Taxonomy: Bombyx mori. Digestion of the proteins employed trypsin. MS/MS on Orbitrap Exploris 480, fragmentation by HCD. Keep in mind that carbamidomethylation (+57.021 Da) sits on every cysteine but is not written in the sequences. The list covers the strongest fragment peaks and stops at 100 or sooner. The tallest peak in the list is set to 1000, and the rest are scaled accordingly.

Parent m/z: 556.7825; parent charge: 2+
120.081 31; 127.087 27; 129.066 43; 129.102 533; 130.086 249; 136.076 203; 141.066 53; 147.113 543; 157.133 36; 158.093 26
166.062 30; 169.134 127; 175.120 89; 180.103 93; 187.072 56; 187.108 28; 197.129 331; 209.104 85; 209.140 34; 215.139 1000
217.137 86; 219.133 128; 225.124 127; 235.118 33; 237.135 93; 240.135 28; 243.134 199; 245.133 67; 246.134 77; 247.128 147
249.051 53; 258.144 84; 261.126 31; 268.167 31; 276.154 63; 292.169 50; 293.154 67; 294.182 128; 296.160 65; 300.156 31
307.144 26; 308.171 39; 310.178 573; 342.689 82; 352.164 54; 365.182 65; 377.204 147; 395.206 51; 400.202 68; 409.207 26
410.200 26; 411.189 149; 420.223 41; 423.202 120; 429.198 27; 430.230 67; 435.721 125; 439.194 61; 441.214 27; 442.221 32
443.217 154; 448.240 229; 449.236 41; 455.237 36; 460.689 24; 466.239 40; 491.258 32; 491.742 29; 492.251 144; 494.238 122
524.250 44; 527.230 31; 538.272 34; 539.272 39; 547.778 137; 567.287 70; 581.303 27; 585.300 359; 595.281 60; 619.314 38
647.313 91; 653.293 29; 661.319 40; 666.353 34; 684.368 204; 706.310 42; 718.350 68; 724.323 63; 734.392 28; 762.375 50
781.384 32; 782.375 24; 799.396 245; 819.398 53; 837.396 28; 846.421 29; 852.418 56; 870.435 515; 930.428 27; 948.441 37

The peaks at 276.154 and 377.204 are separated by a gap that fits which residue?
They sit 101.050 apart, and that matches threonine (T) (residue mass 101.048).

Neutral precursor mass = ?
That works out to 1111.550 Da: (m/z − 1.00728) × 2.

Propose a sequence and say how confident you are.
  ELADVHATEK (99%)

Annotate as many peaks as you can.
147.11 y1, 276.15 y2, 377.20 y3, 448.24 y4, 585.30 y5, 293.15 y5^2, 684.37 y6, 342.69 y6^2, 799.40 y7, 400.20 y7^2, 870.44 y8, 435.72 y8^2, 243.13 b2, 429.20 b4, 129.10 y1-H2O, 130.09 y1-NH3, 258.14 y2-H2O, 430.23 y4-H2O, 567.29 y5-H2O, 666.35 y6-H2O, 781.38 y7-H2O, 782.38 y7-NH3, 852.42 y8-H2O, 225.12 b2-H2O, 296.16 b3-H2O, 411.19 b4-H2O, 647.31 b6-H2O, 718.35 b7-H2O, 819.40 b8-H2O, 410.20 b8-H2O^2, 948.44 b9-H2O, 215.14 a2, 547.78 p-H2O^2, 187.07 int. AD, 209.10 int. HA, 209.14 int. VH-CO, 237.14 int. VH, 300.16 int. LAD, 308.17 int. VHA, 352.16 int. DVH, 423.20 int. ADVH, 439.19 int. HATE

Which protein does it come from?
C2 domain-containing protein (A0A8R2AJP2), residues 145 to 154.

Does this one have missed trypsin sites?
It has none.

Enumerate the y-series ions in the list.
y1, y2, y3, y4, y5, y6, y7 and y8.